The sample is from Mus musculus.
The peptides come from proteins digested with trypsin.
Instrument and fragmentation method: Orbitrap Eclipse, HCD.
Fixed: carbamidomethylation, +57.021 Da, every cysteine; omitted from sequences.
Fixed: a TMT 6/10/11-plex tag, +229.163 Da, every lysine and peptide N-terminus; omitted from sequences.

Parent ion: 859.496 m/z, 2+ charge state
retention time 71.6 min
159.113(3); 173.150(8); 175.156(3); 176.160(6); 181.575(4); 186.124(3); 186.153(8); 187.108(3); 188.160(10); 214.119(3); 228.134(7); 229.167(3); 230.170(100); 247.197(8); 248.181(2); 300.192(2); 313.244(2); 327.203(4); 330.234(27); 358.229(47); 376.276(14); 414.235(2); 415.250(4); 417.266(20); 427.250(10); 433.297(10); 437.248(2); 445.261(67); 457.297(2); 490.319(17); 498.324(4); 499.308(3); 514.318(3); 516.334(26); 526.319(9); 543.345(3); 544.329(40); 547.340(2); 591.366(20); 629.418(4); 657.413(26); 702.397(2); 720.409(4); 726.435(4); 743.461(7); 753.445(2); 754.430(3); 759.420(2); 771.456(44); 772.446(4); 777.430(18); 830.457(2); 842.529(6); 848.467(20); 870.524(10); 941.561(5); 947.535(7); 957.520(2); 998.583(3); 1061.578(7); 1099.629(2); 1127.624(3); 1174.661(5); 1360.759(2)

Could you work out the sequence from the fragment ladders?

Precursor neutral mass is 1716.977 Da (m/z 859.496, charge state 2+).

Reading from the C-terminal end, the y series starts at water plus a proton (19.018):
y1 376.276: +357.258 = K(+229.16)
y2 433.297: +57.021 = G
y3 490.319: +57.022 = G
y4 591.366: +101.047 = T
y5 720.409: +129.043 = E
y6 777.430: +57.021 = G
y7 848.467: +71.037 = A
y8 947.535: +99.068 = V
y9 1061.578: +114.043 = N
y10 1174.661: +113.083 = L/I
y ion 1360.759: +186.098 = a gap that fits W, or S + V (order open)
End of the y ladder to MH+: 357.23 = Q with the terminal +229.16

Take a proton (1.007) as the start and read the b series from the N-terminus:
b1 358.229: +357.222 = Q with the terminal +229.16
b2 445.261: +87.032 = S
b3 544.329: +99.068 = V
b4 657.413: +113.084 = L/I
b5 771.456: +114.043 = N
b6 870.524: +99.068 = V
b7 941.561: +71.037 = A
b8 998.583: +57.022 = G
b9 1127.624: +129.041 = E

Peptide: QSVLNVAGETGGK | calculated mass: 1716.978 Da. The ladders do not distinguish L from I.

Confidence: very strong, 99%
Fragment annotation:
230.170: whole tag
445.261: b2+
358.229: b1+
771.456: b5+
544.329: b3+
330.234: a1+
657.413: b4+
516.334: a3+
417.266: a2+
848.467: y7+
591.366: y4+
777.430: y6+
490.319: y3+
376.276: y1+
433.297: y2+
870.524: b6+
427.250: b2-H2O+
526.319: b3-H2O+
947.535: y8+
743.461: a5+
228.134: internal LN
1061.578: y9+
842.529: a6+
941.561: b7+
1174.661: y10+
629.418: a4+
720.409: y5+
327.203: internal VLN
159.113: internal SV-CO
186.124: internal NV-CO
754.430: b5-NH3+
187.108: internal SV
1127.624: b9+
998.583: b8+
214.119: internal NV
1360.759: y12+
830.457: y7-H2O+
300.192: internal SVL
414.235: internal SVLN
702.397: y5-H2O+
753.445: b5-H2O+
759.420: y6-H2O+
1099.629: a9+